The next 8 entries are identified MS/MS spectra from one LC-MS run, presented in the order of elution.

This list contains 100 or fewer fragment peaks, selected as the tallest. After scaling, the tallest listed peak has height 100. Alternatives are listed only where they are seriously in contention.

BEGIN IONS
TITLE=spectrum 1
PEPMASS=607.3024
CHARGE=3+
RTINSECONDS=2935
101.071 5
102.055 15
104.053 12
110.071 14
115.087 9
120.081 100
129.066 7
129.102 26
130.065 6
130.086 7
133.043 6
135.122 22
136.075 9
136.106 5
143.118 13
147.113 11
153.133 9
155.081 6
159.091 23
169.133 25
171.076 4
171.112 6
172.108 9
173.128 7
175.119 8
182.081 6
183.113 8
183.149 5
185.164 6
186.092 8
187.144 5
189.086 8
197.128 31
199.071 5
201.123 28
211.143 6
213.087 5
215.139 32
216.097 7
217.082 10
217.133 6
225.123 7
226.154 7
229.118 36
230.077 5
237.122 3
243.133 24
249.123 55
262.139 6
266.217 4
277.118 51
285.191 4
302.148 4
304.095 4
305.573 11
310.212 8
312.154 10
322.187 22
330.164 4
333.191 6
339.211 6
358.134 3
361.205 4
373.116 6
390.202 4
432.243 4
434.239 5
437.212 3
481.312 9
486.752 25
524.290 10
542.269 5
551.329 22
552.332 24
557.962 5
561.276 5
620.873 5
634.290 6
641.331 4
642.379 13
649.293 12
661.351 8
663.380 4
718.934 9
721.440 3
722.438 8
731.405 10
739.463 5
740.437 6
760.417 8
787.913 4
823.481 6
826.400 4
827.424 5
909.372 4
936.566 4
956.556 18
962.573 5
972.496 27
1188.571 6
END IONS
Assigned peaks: {"y1": 153.133, "y2": 339.211, "y4": 524.290, "y5": 661.351, "y6": 760.417, "y8": 972.496, "y8²⁺": 486.752, "y10": 1188.571, "b2": 277.118, "b3": 390.202, "y1-H2O": 135.122, "y1-NH3": 136.106, "y2-NH3": 322.187, "y9-H2O²⁺": 542.269, "a2": 249.123, "internal-PDV": 312.154, "internal-ELS": 330.164, "internal-PDVHGQ": 634.290, "immonium Q": 101.071, "immonium E": 102.055, "immonium H": 110.071, "immonium F": 120.081, "immonium W": 159.091}
Sequences that fit:
1) FEIELSEPDVHGQWK(+6) (confidence 0.99)

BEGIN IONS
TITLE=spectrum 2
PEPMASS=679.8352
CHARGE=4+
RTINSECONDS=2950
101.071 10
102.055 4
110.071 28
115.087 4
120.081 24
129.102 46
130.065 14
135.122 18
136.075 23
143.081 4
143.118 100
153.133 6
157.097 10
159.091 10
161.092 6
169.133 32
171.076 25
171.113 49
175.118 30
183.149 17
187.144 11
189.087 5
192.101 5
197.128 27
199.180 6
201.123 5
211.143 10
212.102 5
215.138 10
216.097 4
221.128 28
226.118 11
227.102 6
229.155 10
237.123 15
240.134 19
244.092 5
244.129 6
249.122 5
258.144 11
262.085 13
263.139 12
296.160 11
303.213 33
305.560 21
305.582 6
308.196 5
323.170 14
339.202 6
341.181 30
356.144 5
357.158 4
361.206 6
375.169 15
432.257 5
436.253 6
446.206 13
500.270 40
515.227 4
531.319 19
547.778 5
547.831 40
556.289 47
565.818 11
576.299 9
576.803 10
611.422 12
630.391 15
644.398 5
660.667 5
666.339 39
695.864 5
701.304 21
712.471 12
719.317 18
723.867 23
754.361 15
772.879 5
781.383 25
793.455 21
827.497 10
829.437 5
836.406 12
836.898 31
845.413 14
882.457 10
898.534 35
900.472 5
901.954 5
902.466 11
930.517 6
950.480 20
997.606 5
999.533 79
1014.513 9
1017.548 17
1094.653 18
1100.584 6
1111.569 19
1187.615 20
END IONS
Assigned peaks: {"y1": 175.118, "y2": 303.213, "y3": 432.257, "y4": 531.319, "y5": 630.391, "y6": 793.455, "y7": 930.517, "y8": 1017.548, "y9²⁺": 565.818, "y13²⁺": 723.867, "y14²⁺": 781.383, "y15²⁺": 845.413, "y16²⁺": 901.954, "y17²⁺": 950.480, "y18³⁺": 666.339, "b2": 262.085, "b3": 375.169, "b4": 446.206, "b6": 719.317, "y8-H2O": 999.533, "y8-H2O²⁺": 500.270, "y15-H2O²⁺": 836.406, "y15-NH3²⁺": 836.898, "b3-H2O": 357.158, "b6-H2O": 701.304, "internal-PPL": 308.196, "internal-PLQ": 339.202, "internal-PPLQ": 436.253, "immonium Q": 101.071, "immonium E": 102.055, "immonium H": 110.071, "immonium Y": 136.075, "immonium W": 159.091}
Sequences that fit:
1) C(cam)TLAWSPPLQDGGSDISHYVVEKR picked at isotope +1 (confidence 0.99)

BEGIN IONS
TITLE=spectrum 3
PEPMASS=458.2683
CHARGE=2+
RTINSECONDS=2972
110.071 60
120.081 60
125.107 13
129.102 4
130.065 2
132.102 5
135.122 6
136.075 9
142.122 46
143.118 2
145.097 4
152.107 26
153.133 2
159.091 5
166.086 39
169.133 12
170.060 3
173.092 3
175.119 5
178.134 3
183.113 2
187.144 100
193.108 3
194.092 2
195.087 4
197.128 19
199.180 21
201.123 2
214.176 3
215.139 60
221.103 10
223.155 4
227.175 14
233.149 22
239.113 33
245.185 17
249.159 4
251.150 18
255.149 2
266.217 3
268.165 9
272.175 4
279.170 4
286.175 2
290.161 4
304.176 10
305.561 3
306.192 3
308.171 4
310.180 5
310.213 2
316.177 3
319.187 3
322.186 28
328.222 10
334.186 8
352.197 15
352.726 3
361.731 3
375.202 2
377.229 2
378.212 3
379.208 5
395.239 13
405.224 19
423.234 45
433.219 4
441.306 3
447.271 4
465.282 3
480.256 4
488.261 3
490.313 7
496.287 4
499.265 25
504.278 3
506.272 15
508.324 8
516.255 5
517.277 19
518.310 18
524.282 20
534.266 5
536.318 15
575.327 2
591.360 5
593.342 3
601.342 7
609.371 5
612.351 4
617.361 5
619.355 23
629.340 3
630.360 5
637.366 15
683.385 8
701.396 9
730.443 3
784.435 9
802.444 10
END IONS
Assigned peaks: {"y1": 166.086, "y2": 279.170, "y4": 517.277, "y5": 630.360, "y6": 701.396, "y7": 802.444, "b2": 215.139, "b3": 286.175, "b5": 536.318, "b6": 637.366, "b6²⁺": 319.187, "y4-H2O": 499.265, "y5-H2O": 612.351, "y6-H2O": 683.385, "y7-H2O": 784.435, "b2-H2O": 197.128, "b3-H2O": 268.165, "b5-H2O": 518.310, "b6-H2O": 619.355, "b6-H2O²⁺": 310.180, "a2": 187.144, "a5": 508.324, "a6": 609.371, "internal-TA-CO": 145.097, "internal-TA": 173.092, "internal-HT-H2O": 221.103, "internal-LH-CO": 223.155, "internal-HT": 239.113, "internal-LH": 251.150, "internal-ALH": 322.186, "internal-LHT-H2O": 334.186, "internal-LHT": 352.197, "internal-TALH": 423.234, "internal-LHTL": 465.282, "immonium H": 110.071, "immonium F": 120.081}
Sequences that fit:
1) LTALHTLF (confidence 0.99)

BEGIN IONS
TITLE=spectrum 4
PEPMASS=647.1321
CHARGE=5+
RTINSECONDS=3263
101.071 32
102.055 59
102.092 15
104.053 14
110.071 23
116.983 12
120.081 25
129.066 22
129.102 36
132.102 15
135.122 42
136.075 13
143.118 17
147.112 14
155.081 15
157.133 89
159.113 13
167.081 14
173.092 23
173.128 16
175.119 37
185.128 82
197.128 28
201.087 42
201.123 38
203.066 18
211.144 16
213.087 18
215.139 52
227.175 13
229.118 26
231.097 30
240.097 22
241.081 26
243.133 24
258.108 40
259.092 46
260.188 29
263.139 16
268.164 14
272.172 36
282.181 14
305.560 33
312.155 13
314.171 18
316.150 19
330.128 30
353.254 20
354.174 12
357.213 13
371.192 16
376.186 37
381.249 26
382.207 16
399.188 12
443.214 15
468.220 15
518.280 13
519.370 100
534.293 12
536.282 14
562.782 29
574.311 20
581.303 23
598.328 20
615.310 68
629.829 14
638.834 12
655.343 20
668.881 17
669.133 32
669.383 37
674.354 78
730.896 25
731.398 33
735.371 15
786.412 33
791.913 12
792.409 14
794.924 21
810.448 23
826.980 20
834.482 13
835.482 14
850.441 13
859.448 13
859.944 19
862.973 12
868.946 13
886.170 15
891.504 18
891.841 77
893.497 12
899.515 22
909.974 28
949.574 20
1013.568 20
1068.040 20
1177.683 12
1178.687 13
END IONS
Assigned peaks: {"y1": 147.112, "y4": 518.280, "y5": 655.343, "y10²⁺": 574.311, "y11²⁺": 638.834, "y12²⁺": 674.354, "y13²⁺": 730.896, "y14²⁺": 794.924, "y15²⁺": 859.448, "y16²⁺": 909.974, "y1-H2O": 129.102, "y11-H2O²⁺": 629.829, "y14-NH3²⁺": 786.412, "y15-H2O²⁺": 850.441, "b3-H2O": 354.174, "b4-H2O": 468.220, "b5-H2O": 581.303, "a1": 102.055, "immonium Q": 101.071, "immonium H": 110.071, "y13²⁺ isotope": 731.398, "y15²⁺ isotope": 859.944}
Sequences that fit:
1) ENKNLQQEISDLTEQIAEGGKHIHELEK picked at isotope +1 (confidence 0.85)

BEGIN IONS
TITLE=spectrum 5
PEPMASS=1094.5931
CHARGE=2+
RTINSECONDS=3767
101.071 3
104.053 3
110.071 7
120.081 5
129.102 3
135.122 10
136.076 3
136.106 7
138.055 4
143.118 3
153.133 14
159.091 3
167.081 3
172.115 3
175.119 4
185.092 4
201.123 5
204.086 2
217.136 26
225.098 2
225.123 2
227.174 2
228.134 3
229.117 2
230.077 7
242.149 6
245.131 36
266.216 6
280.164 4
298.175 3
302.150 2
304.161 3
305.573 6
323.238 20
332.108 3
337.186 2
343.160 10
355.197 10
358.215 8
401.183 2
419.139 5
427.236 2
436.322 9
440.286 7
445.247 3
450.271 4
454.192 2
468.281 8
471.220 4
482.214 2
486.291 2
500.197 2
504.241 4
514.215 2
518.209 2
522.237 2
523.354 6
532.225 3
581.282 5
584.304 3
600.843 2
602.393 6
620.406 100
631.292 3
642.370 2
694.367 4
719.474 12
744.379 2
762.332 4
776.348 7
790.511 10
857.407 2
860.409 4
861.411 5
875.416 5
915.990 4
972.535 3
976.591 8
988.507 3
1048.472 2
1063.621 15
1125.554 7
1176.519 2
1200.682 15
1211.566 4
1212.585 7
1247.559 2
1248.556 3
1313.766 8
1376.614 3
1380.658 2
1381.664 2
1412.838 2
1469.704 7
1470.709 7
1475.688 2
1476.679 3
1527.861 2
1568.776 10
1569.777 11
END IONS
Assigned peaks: {"y1": 153.133, "y2": 266.216, "y3": 323.238, "y4": 436.322, "y5": 523.354, "y6": 620.406, "y7": 719.474, "y8": 790.511, "y9": 976.591, "y10": 1063.621, "y11": 1200.682, "y11²⁺": 600.843, "y12": 1313.766, "y13": 1412.838, "y14": 1527.861, "y17²⁺": 915.990, "y18²⁺": 972.535, "b2": 245.131, "b3": 358.215, "b4": 445.247, "b7": 776.348, "b8": 875.416, "b9": 988.507, "b10": 1125.554, "b11": 1212.585, "b13": 1469.704, "b14": 1568.776, "y1-H2O": 135.122, "y1-NH3": 136.106, "y6-H2O": 602.393, "b4-H2O": 427.236, "b8-H2O": 857.407, "b12-H2O": 1380.658, "a2": 217.136, "internal-PS-H2O": 167.081, "internal-PS": 185.092, "internal-IS": 201.123, "internal-HS": 225.098, "internal-LI": 227.174, "internal-PSL-H2O": 280.164, "internal-PSL": 298.175, "internal-SED": 332.108, "internal-AVPS": 355.197, "internal-SSED": 419.139, "internal-PSLGL": 468.281, "internal-HSWA": 482.214, "immonium M": 104.053, "immonium H": 110.071, "immonium W": 159.091, "b12-H2O isotope": 1381.664, "b13 isotope": 1470.709, "b14 isotope": 1569.777}
Sequences that fit:
1) MLISSEDVLHSWAVPSLGLK(+6) (confidence 0.99)

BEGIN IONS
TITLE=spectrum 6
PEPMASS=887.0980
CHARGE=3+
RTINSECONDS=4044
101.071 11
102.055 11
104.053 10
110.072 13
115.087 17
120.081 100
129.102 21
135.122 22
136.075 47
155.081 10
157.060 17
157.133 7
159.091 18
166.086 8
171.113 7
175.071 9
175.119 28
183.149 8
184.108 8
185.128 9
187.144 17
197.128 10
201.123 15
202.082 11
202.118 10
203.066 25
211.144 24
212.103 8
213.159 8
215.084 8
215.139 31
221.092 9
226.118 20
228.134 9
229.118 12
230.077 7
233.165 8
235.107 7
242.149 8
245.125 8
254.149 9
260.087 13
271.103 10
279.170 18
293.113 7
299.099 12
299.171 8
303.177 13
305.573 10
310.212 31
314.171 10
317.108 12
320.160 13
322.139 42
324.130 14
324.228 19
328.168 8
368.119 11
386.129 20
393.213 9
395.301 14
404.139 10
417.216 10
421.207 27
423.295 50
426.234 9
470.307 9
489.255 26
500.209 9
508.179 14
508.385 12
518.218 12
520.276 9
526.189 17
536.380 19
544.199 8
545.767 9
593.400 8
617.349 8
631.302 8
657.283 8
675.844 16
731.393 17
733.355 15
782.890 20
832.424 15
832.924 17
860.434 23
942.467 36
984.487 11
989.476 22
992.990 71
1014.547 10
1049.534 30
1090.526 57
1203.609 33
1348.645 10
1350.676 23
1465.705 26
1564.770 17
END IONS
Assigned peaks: {"y1": 175.119, "y2": 303.177, "y3": 489.255, "y4": 617.349, "y5": 731.393, "y6": 860.434, "y7": 989.476, "y8": 1090.526, "y8²⁺": 545.767, "y9": 1203.609, "y10": 1350.676, "y10²⁺": 675.844, "y11": 1465.705, "y11²⁺": 733.355, "y12": 1564.770, "y12²⁺": 782.890, "y13²⁺": 832.424, "y15²⁺": 942.467, "y16²⁺": 992.990, "y17²⁺": 1049.534, "b2": 203.066, "b3": 260.087, "b4": 317.108, "b5": 404.139, "b4-H2O": 299.099, "b5-H2O": 386.129, "a2": 175.071, "internal-IT-CO": 187.144, "internal-IT-H2O": 197.128, "internal-GGS": 202.082, "internal-IT": 215.139, "internal-GY": 221.092, "internal-DGG": 230.077, "internal-VVD": 314.171, "internal-GYV": 320.160, "internal-TGY": 322.139, "internal-TGYV": 421.207, "immonium Q": 101.071, "immonium E": 102.055, "immonium F": 120.081, "immonium Y": 136.075, "immonium W": 159.091, "y13²⁺ isotope": 832.924}
Sequences that fit:
1) SDGGSRITGYVVDFLTEENKWQR picked at isotope +2 (confidence 0.90)

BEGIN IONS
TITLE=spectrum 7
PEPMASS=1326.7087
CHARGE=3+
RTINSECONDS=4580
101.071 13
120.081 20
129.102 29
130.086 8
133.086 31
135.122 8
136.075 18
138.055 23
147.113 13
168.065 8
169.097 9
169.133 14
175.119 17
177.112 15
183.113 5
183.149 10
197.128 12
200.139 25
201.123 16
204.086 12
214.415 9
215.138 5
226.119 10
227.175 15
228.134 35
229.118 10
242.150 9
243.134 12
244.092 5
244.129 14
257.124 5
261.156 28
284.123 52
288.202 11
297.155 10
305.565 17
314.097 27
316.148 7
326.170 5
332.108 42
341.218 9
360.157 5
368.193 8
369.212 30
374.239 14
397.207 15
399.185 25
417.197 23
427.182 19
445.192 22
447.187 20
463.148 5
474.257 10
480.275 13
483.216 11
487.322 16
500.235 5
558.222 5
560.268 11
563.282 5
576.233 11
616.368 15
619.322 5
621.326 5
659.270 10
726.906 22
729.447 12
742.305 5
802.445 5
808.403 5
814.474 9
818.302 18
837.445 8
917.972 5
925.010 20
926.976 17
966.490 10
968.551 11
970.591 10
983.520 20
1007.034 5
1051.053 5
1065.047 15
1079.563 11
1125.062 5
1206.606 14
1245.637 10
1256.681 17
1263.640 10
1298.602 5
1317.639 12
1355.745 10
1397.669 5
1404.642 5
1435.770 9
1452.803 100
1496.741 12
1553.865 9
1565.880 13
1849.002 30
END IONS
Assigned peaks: {"y1": 147.113, "y2": 261.156, "y3": 374.239, "y4": 487.322, "y5": 616.368, "y6": 729.447, "y8": 970.591, "y11": 1256.681, "y12": 1355.745, "y13": 1452.803, "y13²⁺": 726.906, "y14": 1565.880, "y17": 1849.002, "y17²⁺": 925.010, "b3": 332.108, "b4": 445.192, "b5": 576.233, "b12": 1298.602, "b13": 1397.669, "b14": 1496.741, "b17²⁺": 926.976, "b18²⁺": 983.520, "b19²⁺": 1065.047, "b22²⁺": 1206.606, "y1-H2O": 129.102, "y1-NH3": 130.086, "y2-NH3": 244.129, "y13-NH3": 1435.770, "b3-H2O": 314.097, "b4-H2O": 427.182, "b5-H2O": 558.222, "b6-H2O": 659.270, "b17-H2O²⁺": 917.972, "a4": 417.197, "internal-PA": 169.097, "internal-PV-CO": 169.133, "internal-PV": 197.128, "internal-LN-CO": 200.139, "internal-DI-CO": 201.123, "internal-LE-CO": 215.138, "internal-LL": 227.175, "internal-LN": 228.134, "internal-DI": 229.118, "internal-QL": 242.150, "internal-LE": 243.134, "internal-DQ": 244.092, "internal-PAD": 284.123, "internal-SDI": 316.148, "internal-DIP": 326.170, "internal-LLN": 341.218, "internal-DIM": 360.157, "internal-PVGN": 368.193, "internal-PADI": 397.207, "internal-SDIM": 447.187, "internal-PVGND": 483.216, "immonium Q": 101.071, "immonium Y": 136.075}
Sequences that fit:
1) ESDIMTTNGVIHVVDKLLYPADIPVGNDQLLELLNK picked at isotope +1 (confidence 0.99)

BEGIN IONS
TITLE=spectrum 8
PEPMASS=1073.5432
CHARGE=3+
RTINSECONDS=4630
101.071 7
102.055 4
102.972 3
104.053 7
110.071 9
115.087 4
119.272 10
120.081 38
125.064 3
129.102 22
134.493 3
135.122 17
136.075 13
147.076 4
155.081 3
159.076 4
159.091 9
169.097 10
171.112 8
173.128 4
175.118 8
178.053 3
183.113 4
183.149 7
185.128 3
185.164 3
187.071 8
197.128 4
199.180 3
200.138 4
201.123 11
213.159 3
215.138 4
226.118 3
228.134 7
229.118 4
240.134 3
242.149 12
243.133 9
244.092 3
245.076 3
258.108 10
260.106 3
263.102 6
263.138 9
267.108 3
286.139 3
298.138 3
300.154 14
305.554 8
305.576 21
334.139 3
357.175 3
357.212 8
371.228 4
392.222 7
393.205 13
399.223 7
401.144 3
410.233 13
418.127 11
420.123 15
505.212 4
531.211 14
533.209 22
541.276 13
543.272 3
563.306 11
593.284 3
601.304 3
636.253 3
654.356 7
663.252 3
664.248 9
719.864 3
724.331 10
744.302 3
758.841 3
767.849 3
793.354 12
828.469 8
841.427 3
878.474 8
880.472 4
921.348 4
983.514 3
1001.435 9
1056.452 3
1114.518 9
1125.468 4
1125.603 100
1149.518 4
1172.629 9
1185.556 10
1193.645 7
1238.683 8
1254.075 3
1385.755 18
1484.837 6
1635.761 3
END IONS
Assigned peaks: {"y1": 147.076, "y3": 357.212, "y7": 828.469, "y10": 1125.603, "y10²⁺": 563.306, "y11": 1238.683, "y12": 1385.755, "y13": 1484.837, "b3": 258.108, "b7": 744.302, "b9": 1001.435, "b10": 1114.518, "b11": 1185.556, "b11²⁺": 593.284, "b13²⁺": 724.331, "b14²⁺": 767.849, "y2-H2O": 242.149, "y2-NH3": 243.133, "b14-H2O²⁺": 758.841, "a2": 115.087, "internal-PAE": 298.138, "internal-AFD": 334.139, "internal-ELK": 371.228, "internal-PAEFR": 601.304, "immonium Q": 101.071, "immonium E": 102.055, "immonium F": 120.081}
Sequences that fit:
1) AADEDELKEIAFDSSLVFIPAEFRPAPLQ (confidence 0.99)

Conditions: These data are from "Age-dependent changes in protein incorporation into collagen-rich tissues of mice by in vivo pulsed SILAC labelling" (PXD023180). Material from Mus musculus was analysed. Male mice were fed a heavy-lysine SILAC diet for 3-week pulses at different ages (weaning to 7 weeks, with or without a 3-week light chase; 12–15 weeks; 42–45 weeks). The study measured new protein incorporation into cartilage, bone, skin and plasma to follow proteome turnover during skeletal growth and ageing. Recorded for this sample: treatment: pulsed SILAC heavy lysine diet. The proteins underwent trypsin digestion. Tandem mass spectra were obtained by HCD.